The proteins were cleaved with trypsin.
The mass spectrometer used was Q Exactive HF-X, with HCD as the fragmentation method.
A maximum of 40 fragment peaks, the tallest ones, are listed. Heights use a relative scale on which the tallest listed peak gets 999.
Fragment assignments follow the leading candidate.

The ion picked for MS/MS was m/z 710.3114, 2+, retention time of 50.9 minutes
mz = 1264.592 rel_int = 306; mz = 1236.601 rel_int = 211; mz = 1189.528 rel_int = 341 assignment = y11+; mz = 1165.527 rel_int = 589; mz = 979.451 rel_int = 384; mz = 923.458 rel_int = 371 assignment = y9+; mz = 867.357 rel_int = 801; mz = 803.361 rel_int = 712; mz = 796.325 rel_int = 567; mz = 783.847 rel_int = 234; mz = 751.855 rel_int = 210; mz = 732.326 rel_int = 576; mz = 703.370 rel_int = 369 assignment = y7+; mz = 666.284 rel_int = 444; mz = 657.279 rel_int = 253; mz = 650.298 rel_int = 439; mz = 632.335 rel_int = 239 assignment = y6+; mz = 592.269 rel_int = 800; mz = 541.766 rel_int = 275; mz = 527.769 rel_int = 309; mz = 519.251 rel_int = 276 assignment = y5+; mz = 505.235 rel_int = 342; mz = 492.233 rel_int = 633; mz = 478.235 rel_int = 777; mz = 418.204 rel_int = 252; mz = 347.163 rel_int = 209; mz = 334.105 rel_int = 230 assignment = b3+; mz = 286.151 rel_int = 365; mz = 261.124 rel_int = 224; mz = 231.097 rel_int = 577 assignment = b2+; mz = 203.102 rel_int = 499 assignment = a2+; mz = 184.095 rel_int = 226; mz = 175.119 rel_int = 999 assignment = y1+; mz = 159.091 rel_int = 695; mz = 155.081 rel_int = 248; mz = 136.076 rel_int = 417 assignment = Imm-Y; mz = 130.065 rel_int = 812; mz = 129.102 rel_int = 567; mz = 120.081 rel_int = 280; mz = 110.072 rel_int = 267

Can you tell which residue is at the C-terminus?
Arginine (R)

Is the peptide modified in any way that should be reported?
No reportable modification.

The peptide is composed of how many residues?
Peptide length = 13 residues.

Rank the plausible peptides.
- TECYGYALGDATR	confident